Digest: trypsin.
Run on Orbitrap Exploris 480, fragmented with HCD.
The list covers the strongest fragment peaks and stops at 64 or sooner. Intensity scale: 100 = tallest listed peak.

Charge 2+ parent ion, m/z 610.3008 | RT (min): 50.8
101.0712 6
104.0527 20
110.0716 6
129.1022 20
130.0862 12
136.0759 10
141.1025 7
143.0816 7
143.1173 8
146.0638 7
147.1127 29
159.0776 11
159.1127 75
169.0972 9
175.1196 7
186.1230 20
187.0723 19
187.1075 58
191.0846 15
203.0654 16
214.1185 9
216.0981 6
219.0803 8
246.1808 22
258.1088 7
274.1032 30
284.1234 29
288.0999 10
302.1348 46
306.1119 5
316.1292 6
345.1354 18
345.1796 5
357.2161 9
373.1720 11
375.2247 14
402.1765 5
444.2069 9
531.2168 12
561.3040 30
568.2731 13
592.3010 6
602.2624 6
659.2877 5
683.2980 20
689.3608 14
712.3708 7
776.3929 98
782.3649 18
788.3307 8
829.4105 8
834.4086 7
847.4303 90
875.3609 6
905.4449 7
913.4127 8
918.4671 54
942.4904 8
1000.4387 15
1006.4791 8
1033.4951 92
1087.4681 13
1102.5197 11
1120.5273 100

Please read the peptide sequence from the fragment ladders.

With a charge of 2+, the precursor at m/z 610.3008 amounts to 1218.587 Da as a neutral molecule.

y series, C-terminal end first, starting from the mass of water plus a proton (19.018):
y1 147.1127: +128.0949 = K
y2 246.1808: +99.0681 = V
y3 375.2247: +129.0439 = E
y4 561.3040: +186.0793 = W
y5 689.3608: +128.0568 = Q
y6 776.3929: +87.0321 = S
y7 847.4303: +71.0374 = A
y8 918.4671: +71.0368 = A
y9 1033.4951: +115.0280 = D
y10 1120.5273: +87.0322 = S
What remains between the final y ion and the whole peptide (MH+)? 99.07 = V

b-ion series, N-terminus onward, starting at 1.007 (a proton):
b2 187.1075: +186.1002 = a gap, perhaps S + V
b3 302.1348: +115.0273 = D
b4 373.1720: +71.0372 = A
b5 444.2069: +71.0349 = A

The peptide matched here is VSDAASQWEVK; its mass is calculated as 1218.588 Da.

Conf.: 0.99
Peak identities:
* 1120.5273 = y(10)
* 776.3929 = y(6)
* 1033.4951 = y(9)
* 847.4303 = y(7)
* 159.1127 = a(2)
* 187.1075 = b(2)
* 918.4671 = y(8)
* 302.1348 = b(3)
* 274.1032 = internal SDA
* 561.3040 = y(4)
* 147.1127 = y(1)
* 284.1234 = b(3)-H2O
* 246.1808 = y(2)
* 129.1022 = y(1)-H2O
* 187.0723 = internal DA
* 203.0654 = internal SD
* 689.3608 = y(5)
* 375.2247 = y(3)
* 531.2168 = internal SQWE
* 130.0862 = y(1)-NH3
* 373.1720 = b(4)
* 159.0776 = internal AS
* 1102.5197 = y(10)-H2O
* 357.2161 = y(3)-H2O
* 169.0972 = b(2)-H2O
* 444.2069 = b(5)
* 258.1088 = internal DAA
* 143.0816 = internal AA
* 216.0981 = internal SQ
* 316.1292 = internal WE
* 101.0712 = imm Q
* 345.1796 = a(4)
* 402.1765 = internal SQW
Another precursor seems to contribute: MSSMVDYTER/2 at m/z 609.76, with y(1) 175.1196, b(2) 219.0803, b(3) 306.1119, y(4) 568.2731, y(5) 683.2980, y(6) 782.3649, y(7) 913.4127, y(8) 1000.4387, y(9) 1087.4681